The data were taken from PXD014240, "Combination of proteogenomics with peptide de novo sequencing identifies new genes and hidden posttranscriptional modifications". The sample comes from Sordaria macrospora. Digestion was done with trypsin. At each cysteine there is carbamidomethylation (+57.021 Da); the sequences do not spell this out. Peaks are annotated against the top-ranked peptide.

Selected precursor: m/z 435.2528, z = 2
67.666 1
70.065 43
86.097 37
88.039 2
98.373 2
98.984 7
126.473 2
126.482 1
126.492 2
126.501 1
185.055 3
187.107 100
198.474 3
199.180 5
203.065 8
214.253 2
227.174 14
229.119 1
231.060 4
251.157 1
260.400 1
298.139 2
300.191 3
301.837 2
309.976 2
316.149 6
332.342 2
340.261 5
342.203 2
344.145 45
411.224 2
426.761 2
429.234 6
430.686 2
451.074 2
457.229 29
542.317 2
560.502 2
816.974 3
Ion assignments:
187.107	y2
344.145	b3
70.065	P immonium
86.097	L/I immonium
457.229	b4
227.174	int(LI)
203.065	a2
316.149	a3
429.234	a4
340.261	int(LII)
199.180	int(LI-CO)
231.060	b2
300.191	y3
342.203	int(DLI)
88.039	a1
229.119	int(DL)
Putative IDs:
1. DDLIILPA, probability 95%
Modified residues: none
Molecular formula: C40H68N8O13
Error: +0.5 ppm
Intensity explained: 86%
Backbone bonds with an ion: 5 of 7
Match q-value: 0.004
Source protein: Acireductone dioxygenase (ADI1, A0A8S8ZF69)
Location: 115-122
Organism: Sordaria macrospora
Observed mass: 868.491 Da